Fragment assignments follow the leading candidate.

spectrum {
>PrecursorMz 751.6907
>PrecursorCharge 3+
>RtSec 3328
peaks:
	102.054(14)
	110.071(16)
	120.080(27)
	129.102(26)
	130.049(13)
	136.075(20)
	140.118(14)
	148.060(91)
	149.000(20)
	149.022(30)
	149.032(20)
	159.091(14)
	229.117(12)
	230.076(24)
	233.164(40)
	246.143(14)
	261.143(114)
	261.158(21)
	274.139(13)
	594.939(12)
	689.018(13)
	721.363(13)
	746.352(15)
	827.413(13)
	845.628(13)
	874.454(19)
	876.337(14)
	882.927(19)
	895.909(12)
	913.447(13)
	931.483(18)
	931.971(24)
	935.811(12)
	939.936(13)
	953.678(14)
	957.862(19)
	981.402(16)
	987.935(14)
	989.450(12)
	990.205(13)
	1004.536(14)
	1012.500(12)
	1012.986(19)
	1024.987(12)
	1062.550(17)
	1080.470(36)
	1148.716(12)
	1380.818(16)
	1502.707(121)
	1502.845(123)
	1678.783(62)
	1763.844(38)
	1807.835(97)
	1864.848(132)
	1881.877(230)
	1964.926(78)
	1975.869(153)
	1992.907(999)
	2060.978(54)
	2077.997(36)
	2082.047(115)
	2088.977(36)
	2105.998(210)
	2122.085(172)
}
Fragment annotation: 148.06 y1, 261.14 y2, 1012.50 y17^2, 230.08 b2, 981.40 b8, 1080.47 b9, 1678.78 b14, 1807.84 b15, 1864.85 b16, 1992.91 b17, 2106.00 b18, 130.05 y1-H2O, 895.91 b15-NH3^2, 1975.87 b17-NH3, 2088.98 b18-NH3, 1964.93 a17, 2078.00 a18, 229.12 int(VE), 102.05 imm(E), 110.07 imm(H), 120.08 imm(F), 159.09 imm(W)
Proposed peptides:
1) NDWEDHLAVKHFSVEGQLE (0.90)
Mods: none
Molecular formula: C100H145N27O33
Monoisotopic mass: 2252.0498 Da
Explained intensity: 60%
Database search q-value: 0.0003
Neutral mass: 2252.050 Da

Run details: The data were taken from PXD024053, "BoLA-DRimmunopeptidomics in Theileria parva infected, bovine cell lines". The analysed material came from Bos taurus. Protease: none.